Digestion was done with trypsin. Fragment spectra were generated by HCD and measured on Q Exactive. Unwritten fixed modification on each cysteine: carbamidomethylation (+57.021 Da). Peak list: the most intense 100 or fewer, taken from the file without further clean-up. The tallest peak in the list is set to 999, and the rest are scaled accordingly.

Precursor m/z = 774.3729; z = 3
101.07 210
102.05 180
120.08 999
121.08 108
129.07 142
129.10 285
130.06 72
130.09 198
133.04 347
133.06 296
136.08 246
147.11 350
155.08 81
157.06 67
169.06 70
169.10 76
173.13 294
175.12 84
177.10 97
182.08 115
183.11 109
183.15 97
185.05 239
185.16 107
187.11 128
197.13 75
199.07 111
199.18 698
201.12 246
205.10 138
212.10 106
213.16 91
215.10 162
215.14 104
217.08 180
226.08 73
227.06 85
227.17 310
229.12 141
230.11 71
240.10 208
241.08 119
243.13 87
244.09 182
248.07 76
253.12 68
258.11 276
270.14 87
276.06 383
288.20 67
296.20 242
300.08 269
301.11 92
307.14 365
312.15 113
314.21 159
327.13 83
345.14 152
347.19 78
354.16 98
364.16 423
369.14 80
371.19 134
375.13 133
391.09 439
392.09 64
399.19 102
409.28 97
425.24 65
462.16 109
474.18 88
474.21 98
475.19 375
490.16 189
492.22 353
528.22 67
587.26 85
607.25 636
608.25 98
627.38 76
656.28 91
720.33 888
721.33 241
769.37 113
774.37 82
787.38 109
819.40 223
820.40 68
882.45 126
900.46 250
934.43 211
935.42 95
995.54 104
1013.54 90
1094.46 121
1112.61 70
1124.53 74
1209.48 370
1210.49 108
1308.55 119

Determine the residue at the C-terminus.
K, lysine.

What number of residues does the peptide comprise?
The peptide is 20 residues long.

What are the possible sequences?
LISLSEQELVDCDVIDQGCK (99%)

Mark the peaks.
720.33,y6
199.18,a2
607.25,y5
391.09,int. DCD
364.16,y3
475.19,y4-NH3
1209.48,y10
307.14,y2
492.22,y4
147.11,y1
133.04,Imm-C(cam)
227.17,b2
129.10,y1-H2O
900.46,b8
296.20,b3-H2O
721.33,y6 iso1
819.40,y7
934.43,y8
101.07,Imm-Q
130.09,y1-NH3
490.16,int. VDCD
102.05,Imm-E
314.21,b3
345.14,int. SEQ
371.19,int. QEL
375.13,int. VDC
882.45,b8-H2O
1094.46,y9
1308.55,y11
1210.49,y10 iso1
995.54,b9-H2O
608.25,y5 iso1
474.21,y4-H2O
409.28,b4-H2O
935.42,y8 iso1
301.11,int. DQG
1013.54,b9
474.18,int. SEQE
327.13,int. SEQ-H2O
774.37,prec+++
1112.61,b10
820.40,y7 iso1
392.09,int. DCD iso1

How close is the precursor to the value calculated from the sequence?
The error is +1.8 ppm relative to the theoretical m/z of 774.3715.